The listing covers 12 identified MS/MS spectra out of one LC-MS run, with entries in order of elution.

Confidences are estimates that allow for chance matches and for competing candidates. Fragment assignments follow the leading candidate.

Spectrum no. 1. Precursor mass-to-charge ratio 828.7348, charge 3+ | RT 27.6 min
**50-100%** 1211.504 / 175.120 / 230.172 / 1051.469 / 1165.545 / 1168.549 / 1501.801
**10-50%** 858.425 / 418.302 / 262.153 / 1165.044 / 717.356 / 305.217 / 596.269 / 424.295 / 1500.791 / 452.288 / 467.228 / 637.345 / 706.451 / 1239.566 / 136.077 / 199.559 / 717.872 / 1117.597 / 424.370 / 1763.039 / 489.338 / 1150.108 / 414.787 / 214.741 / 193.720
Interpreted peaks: 175.120: y1 +R, 467.228: y3 +YE, 596.269: y4 +E, 1051.469: y9, 1211.504: y10 +C[+57.0215], 452.288: b1 +[+304.2071]-F, 637.345: b5²⁺, 717.356: b6²⁺ +C[+57.0215], 424.295: a1, 136.077: Imm-Y, 305.217: cleaved tag
Proposed peptide: [+304.2071]-FC[+57.0215]NK[+304.2071]DC[+57.0215]PGTAEEYER
Estimated confidence: 0.90

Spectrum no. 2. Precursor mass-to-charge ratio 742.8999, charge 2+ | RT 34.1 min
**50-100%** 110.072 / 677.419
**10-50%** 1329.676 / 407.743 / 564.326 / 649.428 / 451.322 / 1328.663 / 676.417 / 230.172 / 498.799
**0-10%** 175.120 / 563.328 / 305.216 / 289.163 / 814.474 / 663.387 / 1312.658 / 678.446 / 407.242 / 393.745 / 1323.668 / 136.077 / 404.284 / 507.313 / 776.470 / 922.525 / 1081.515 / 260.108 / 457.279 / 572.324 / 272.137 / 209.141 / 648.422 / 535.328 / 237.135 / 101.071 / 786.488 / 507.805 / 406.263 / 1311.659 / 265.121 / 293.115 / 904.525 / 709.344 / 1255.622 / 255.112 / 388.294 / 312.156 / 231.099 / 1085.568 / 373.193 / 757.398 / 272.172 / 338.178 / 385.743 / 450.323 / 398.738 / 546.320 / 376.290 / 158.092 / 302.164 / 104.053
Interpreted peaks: 175.120: y1 +R, 289.163: y2 +N, 1081.515: y8, 404.284: b1 +[+304.2071]-V, 535.328: b2 +M, 663.387: b3 +Q, 776.470: b4 +L, 904.525: b5 +Q, 158.092: y1-NH3, 272.137: y2-NH3, 376.290: a1, 101.071: Imm-Q, 104.053: Imm-M, 136.077: Imm-Y, 305.216: cleaved tag
Proposed peptide: [+304.2071]-VMQLQYENR
Estimated confidence: 0.90
Probable second peptide in the scan: [+304.2071]-TTGLHVTEYEDNLK[+304.2071] (3+), giving 451.322: y1, 507.313: b2, 677.419: b4, 678.446: y3, 814.474: b5, 922.525: y5

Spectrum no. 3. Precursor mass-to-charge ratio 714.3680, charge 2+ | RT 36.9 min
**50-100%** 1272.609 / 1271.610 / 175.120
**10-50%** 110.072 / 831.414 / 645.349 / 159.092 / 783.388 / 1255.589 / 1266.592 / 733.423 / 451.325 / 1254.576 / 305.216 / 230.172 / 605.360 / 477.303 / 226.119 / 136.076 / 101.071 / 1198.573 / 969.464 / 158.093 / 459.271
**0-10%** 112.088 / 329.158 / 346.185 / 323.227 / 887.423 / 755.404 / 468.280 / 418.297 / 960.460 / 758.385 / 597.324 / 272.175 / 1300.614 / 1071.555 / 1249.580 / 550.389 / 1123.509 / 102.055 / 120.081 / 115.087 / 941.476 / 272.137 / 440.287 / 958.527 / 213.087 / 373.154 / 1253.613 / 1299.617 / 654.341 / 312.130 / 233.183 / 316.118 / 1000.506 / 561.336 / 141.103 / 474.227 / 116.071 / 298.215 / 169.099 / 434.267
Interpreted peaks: 175.120: y1 +R, 346.185: y3 +GN, 459.271: y4 +L, 645.349: y5 +W, 831.414: y7 +GE, 960.460: y8 +E, 468.280: b1 +[+304.2071]-Y, 597.324: b2 +E, 654.341: b3 +G, 783.388: b4 +E, 969.464: b5 +W, 1253.613: b8 +LGN, 158.093: y1-NH3, 272.137: y2-NH3, 329.158: y3-NH3, 440.287: a1, 941.476: a5, 373.154: internal GEW, 102.055: Imm-E, 112.088: Imm-R-NH3, 136.076: Imm-Y, 159.092: Imm-W, 305.216: cleaved tag
Proposed peptide: [+304.2071]-YEGEWLGNR
Estimated confidence: 0.99

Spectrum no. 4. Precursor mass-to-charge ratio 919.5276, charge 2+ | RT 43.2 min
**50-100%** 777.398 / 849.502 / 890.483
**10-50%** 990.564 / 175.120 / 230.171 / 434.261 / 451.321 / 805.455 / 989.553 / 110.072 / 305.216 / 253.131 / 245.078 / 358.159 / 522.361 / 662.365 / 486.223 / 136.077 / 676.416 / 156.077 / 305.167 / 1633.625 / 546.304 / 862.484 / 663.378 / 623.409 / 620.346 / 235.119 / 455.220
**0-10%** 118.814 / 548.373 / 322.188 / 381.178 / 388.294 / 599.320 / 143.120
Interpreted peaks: 451.321: y1 +K[+304.2071], 522.361: y2 +A, 623.409: y3 +T, 849.502: y5 +PE, 434.261: b1 +[+304.2071]-E, 662.365: b3 +LD, 777.398: b4 +D, 890.483: b5 +L, 989.553: b6 +V, 862.484: a5, 305.216: cleaved tag
Proposed peptide: [+304.2071]-ELDDLVPETAK[+304.2071]
Estimated confidence: 0.99

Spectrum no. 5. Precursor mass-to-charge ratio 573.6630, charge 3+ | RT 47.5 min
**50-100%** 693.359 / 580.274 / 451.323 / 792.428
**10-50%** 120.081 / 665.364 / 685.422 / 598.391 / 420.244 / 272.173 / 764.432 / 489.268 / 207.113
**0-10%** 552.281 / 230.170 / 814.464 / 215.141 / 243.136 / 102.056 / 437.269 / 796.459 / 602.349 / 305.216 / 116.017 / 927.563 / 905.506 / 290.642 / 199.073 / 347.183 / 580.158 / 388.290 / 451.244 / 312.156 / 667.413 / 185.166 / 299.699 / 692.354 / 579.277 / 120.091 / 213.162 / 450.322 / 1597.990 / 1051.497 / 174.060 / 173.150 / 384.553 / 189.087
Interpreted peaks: 451.323: y1 +K[+304.2071], 598.391: y2 +F, 299.699: y2²⁺, 685.422: y3 +S, 814.464: y4 +E, 420.244: b1 +[+304.2071]-D, 580.274: b2 +C[+57.0215], 693.359: b3 +L, 792.428: b4 +V, 905.506: b5 +L, 667.413: y3-H2O, 796.459: y4-H2O, 552.281: a2, 665.364: a3, 764.432: a4, 185.166: internal LV-CO, 213.162: internal LV, 215.141: internal LE-CO, 243.136: internal LE, 102.056: Imm-E, 120.081: Imm-F, 305.216: cleaved tag
Proposed peptide: [+304.2071]-DC[+57.0215]LVLESFK[+304.2071]
Estimated confidence: 0.99

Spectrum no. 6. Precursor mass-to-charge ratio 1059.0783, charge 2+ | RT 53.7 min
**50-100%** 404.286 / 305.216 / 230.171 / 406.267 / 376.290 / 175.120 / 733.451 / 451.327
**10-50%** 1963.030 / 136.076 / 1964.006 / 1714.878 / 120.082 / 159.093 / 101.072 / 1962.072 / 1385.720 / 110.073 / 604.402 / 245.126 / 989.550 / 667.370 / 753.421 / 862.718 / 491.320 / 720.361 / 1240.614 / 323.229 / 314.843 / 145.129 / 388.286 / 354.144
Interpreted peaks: 175.120: y1 +R, 404.286: b1 +[+304.2071]-V, 491.320: b2 +S, 604.402: b3 +L, 733.451: b4 +E, 989.550: b6 +QQ, 245.126: y2-NH3, 376.290: a1, 101.072: Imm-Q, 136.076: Imm-Y, 159.093: Imm-W, 305.216: cleaved tag
Proposed peptide: [+304.2071]-VSLEQQYWLYQLSR
Estimated confidence: 0.90

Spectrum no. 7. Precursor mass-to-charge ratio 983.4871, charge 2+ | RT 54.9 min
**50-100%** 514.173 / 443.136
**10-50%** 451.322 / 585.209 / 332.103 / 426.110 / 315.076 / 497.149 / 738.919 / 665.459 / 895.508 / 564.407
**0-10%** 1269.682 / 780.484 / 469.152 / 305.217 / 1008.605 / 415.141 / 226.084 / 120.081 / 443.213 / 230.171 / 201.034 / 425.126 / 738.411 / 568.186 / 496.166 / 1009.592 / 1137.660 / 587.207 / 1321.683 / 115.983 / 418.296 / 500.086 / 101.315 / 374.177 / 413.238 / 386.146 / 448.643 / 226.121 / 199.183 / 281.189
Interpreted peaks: 451.322: y1 +K[+304.2071], 564.407: y2 +L, 780.484: y4 +TD, 1269.682: y8, 305.217: cleaved tag
Proposed peptide: [+42.0106]-LEM[+15.9949]QHDQVM[+15.9949]TDLK[+304.2071]
Estimated confidence: 0.85

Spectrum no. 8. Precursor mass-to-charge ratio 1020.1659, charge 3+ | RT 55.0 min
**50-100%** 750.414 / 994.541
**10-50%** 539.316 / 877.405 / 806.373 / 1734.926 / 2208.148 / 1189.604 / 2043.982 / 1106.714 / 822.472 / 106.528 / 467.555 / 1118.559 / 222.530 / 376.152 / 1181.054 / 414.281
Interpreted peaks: 806.373: y8, 877.405: y9 +A, 1118.559: y12 +GLA, 1189.604: y13 +A, 539.316: b2 +[+304.2071]-SF, 750.414: b4 +PN, 994.541: b6 +PF, 376.152: internal PDY
Proposed peptide: [+304.2071]-SFPNPFPDYEAAASAAGLAAGSAEETGR
Estimated confidence: 0.90

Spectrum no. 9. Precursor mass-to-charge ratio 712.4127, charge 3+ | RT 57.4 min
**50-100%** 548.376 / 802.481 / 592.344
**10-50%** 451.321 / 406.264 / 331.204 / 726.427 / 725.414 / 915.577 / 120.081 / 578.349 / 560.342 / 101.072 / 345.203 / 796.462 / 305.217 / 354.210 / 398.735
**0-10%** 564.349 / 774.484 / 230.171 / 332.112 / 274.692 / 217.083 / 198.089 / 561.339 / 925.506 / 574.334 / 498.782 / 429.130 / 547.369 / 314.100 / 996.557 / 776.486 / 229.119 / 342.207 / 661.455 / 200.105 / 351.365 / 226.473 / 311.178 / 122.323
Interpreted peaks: 451.321: y1 +K[+304.2071], 548.376: y2 +P, 274.692: y2²⁺, 661.455: y3 +L, 776.486: y4 +D, 406.264: b1 +[+304.2071]-T, 592.344: b2 +W, 802.481: b4 +PL, 915.577: b5 +I, 574.334: b2-H2O, 564.349: a2, 774.484: a4, 217.083: internal DT, 229.119: internal LD, 314.100: internal DTD-H2O, 332.112: internal DTD, 305.217: cleaved tag
Proposed peptide: [+304.2071]-TWPLILDTDDLPK[+304.2071]
Estimated confidence: 0.90

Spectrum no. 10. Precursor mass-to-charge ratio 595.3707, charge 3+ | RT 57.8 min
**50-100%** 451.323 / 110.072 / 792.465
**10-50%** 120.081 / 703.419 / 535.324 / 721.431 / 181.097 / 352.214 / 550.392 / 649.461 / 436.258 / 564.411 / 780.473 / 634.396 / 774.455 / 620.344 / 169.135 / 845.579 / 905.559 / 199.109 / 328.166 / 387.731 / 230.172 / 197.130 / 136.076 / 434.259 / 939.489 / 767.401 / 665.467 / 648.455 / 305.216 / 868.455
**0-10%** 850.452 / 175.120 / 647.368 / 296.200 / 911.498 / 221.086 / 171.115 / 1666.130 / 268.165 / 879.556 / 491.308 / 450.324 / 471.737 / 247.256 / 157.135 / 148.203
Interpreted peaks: 451.323: y1 +K[+304.2071], 564.411: y2 +L, 665.467: y3 +T, 780.473: y4 +D, 879.556: y5 +V, 436.258: b1 +[+304.2071]-M, 535.324: b2 +V, 634.396: b3 +V, 721.431: b4 +S, 792.465: b5 +A, 905.559: b6 +I, 703.419: b4-H2O, 774.455: b5-H2O, 305.216: cleaved tag
Proposed peptide: [+304.2071]-MVVSAIVDTLK[+304.2071]
Estimated confidence: 0.99

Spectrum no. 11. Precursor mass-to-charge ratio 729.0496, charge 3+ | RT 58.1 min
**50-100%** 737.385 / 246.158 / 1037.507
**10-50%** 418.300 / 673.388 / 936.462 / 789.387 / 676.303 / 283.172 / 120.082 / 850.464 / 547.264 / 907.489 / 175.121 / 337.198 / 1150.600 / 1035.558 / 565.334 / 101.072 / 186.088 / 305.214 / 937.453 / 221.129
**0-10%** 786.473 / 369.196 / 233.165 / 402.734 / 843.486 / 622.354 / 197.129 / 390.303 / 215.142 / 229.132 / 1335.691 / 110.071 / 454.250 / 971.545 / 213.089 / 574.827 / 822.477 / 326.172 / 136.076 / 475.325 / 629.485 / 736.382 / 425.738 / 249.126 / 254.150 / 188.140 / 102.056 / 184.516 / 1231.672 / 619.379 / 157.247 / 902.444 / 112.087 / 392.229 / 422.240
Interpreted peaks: 175.121: y1 +R, 246.158: y2 +A, 547.264: y4 +WD, 676.303: y5 +E, 789.387: y6 +L, 936.462: y7 +F, 1037.507: y8 +T, 1150.600: y9 +L, 1335.691: y11 +GQ, 418.300: b1 +[+304.2071]-L, 565.334: b2 +M[+15.9949], 622.354: b3 +G, 737.385: b4 +D, 850.464: b5 +L, 907.489: b6 +G, 1035.558: b7 +Q, 229.132: y2-NH3, 673.388: b4-CH4SO, 786.473: b5-CH4SO, 843.486: b6-CH4SO, 971.545: b7-CH4SO, 1231.672: b9-H2O, 390.303: a1, 822.477: a5, 186.088: internal GQ, 197.129: internal LT-H2O, 215.142: internal LT, 221.129: internal TF-CO, 249.126: internal TF, 101.072: Imm-Q, 102.056: Imm-E, 112.087: Imm-R-NH3, 120.082: Imm-F, 305.214: cleaved tag
Proposed peptide: [+304.2071]-LM[+15.9949]GDLGQLTFLEWDAR
Estimated confidence: 0.99

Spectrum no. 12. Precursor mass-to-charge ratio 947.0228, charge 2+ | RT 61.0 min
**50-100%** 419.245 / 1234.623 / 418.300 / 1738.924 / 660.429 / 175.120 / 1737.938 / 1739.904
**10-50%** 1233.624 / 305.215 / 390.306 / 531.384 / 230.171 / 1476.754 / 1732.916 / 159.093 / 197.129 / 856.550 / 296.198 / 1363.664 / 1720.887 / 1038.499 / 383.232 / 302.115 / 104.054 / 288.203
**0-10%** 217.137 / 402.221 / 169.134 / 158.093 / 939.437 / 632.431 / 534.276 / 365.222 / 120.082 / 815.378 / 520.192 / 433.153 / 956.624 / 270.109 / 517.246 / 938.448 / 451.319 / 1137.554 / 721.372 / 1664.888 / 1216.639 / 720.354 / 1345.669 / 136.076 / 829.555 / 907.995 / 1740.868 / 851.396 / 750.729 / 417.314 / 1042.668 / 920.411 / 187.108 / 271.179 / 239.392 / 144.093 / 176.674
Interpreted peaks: 175.120: y1 +R, 288.203: y2 +L, 419.245: y3 +M, 534.276: y4 +D, 720.354: y5 +W, 851.396: y6 +M, 1233.624: y10, 418.300: b1 +[+304.2071]-L, 531.384: b2 +L, 660.429: b3 +E, 856.550: b5 +PV, 158.093: y1-NH3, 271.179: y2-NH3, 402.221: y3-NH3, 517.246: y4-NH3, 920.411: y7-H2O, 390.306: a1, 632.431: a3, 169.134: internal PV-CO, 187.108: internal VS, 197.129: internal PV, 296.198: internal PVV, 302.115: internal WD, 383.232: internal PVVS, 433.153: internal MWD, 520.192: internal SMWD, 104.054: Imm-M, 159.093: Imm-W, 305.215: cleaved tag
Proposed peptide: [+304.2071]-LLEPVVSMWDMLR
Estimated confidence: 0.99

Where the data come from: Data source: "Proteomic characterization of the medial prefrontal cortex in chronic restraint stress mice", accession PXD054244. Sample species: Mus musculus. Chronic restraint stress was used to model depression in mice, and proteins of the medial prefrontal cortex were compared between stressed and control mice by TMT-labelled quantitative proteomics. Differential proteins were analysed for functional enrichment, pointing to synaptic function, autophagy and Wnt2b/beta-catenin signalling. The sample: material: medial prefrontal cortex. Digested with trypsin. Recorded on Orbitrap Fusion Lumos.